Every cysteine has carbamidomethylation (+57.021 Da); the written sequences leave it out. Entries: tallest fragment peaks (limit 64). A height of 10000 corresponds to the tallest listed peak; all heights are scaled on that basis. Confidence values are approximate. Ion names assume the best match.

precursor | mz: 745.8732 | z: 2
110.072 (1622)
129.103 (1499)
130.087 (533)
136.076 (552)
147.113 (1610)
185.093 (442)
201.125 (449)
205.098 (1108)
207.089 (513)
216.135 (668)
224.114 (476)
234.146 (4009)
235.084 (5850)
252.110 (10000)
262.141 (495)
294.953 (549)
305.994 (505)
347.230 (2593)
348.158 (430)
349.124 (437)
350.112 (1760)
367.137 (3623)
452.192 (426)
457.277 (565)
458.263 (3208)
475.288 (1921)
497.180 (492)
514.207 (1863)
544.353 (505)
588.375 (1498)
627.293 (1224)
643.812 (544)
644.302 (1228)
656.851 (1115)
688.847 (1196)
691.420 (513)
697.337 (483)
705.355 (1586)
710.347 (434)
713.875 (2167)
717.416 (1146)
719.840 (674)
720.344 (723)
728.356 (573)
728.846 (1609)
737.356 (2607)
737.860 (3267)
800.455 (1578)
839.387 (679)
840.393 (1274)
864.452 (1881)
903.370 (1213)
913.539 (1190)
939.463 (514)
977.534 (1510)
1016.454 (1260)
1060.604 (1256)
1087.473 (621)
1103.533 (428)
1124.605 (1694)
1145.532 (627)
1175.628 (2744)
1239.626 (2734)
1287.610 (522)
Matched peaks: b2 at 252.110, b2-NH3 at 235.084, y2 at 234.146, b3 at 367.137, p-NH3++ 13C at 737.860, y4-NH3 at 458.263, y10-CH4SO at 1175.628, y10 at 1239.626, p-NH3++ at 737.356, y3 at 347.230, p-CH4SO++ at 713.875, y4 at 475.288, y7 at 864.452, b4 at 514.207, b3-NH3 at 350.112, y9 at 1124.605, immonium H at 110.072, y1 at 147.113, y7-CH4SO at 800.455, y8 at 977.534, y1-H2O at 129.103, y5 at 588.375, b8 at 1016.454, y9-CH4SO at 1060.604, b5 at 627.293, b7 at 903.370, y11++ at 688.847, y8-CH4SO at 913.539, y6 at 717.416, y11-CH4SO++ at 656.851, y2-H2O at 216.135, y4-H2O at 457.277, y1-NH3 at 130.087, b4-NH3 at 497.180, a2 at 224.114, LS internal at 201.125, b3-H2O at 349.124, b7++ at 452.192
Plausible peptides: {"NHDFLM[Oxidation]EIQLSK": 0.99}
Share of listed intensity explained: 81%; Species: Homo sapiens; Precursor neutral mass: 1489.732 Da; Order not fixed by the main ion series: none

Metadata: Sample source (organism): Homo sapiens. Digest: trypsin. Fragmentation = HCD.